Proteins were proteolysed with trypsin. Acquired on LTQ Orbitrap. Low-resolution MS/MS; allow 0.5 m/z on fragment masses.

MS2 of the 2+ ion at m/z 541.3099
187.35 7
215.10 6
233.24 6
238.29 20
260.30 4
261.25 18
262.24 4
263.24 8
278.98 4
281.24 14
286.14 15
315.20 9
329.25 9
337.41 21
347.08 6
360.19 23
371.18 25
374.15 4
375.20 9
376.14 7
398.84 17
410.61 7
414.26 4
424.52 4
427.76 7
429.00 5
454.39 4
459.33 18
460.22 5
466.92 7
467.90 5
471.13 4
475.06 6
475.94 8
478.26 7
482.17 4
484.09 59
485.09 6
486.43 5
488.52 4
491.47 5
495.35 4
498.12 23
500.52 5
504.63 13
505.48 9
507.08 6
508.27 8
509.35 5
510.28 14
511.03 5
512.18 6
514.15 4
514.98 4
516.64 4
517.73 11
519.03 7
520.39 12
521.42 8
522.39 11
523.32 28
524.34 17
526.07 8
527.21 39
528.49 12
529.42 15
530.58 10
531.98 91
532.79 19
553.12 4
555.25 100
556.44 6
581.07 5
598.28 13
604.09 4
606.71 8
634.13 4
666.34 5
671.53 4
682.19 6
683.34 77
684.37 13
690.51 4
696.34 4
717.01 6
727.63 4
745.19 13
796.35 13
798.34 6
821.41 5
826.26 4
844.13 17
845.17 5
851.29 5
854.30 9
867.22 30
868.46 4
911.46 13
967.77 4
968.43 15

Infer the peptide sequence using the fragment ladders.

At charge 2+, a precursor m/z of 541.3099 gives a neutral mass of 1080.605 Da.

y ladder (C-terminus first), start = water + proton (19.018):
y 238.29: +219.27 = a gap of unknown composition
y 484.09: +245.80 = maybe D + M, or F + V, or M(+15.99) + V; order not shown
y 555.25: +71.16 = A
y 683.34: +128.09 = K/Q
y 796.35: +113.01 = L/I
y 911.46: +115.11 = D
y 968.43: +56.97 = G
End of the y ladder to MH+: 113.18 = L/I

b series from the N-terminal end, starting value H+ (1.007):
b 286.14: +285.13 = maybe E + R, or V + W; order not shown
b 527.21: +241.07 = maybe K/Q + L/I; order not shown
b 598.28: +71.07 = A
b 745.19: +146.91 = F
What is left from the last b ion to MH+ less water: 318.41 = a gap of unknown composition

From b 745.19, y 238.29 and the neutral mass: 99.14 = V

Combined: LGDL(K/Q)AFV<gap 219.27>. These steps give only the mass of each gap. Each L may be isoleucine.

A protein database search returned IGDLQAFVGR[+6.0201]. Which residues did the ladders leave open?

219.27: GR[+6.0201], 219.143 by calculation
Peptide mass: 1080.602 Da (calculated).

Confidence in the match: 99%
Assignments: 238.29 (y2), 286.14 (b3), 371.18 (a4), 398.84 (y7^2), 484.09 (y4), 485.09 (y4+i), 510.28 (b5-NH3), 527.21 (b5), 531.98 (parent-H2O^2), 555.25 (y5), 556.44 (y5+i), 598.28 (b6), 666.34 (y6-NH3), 683.34 (y6), 684.37 (y6+i), 745.19 (b7), 796.35 (y7), 911.46 (y8), 968.43 (y9)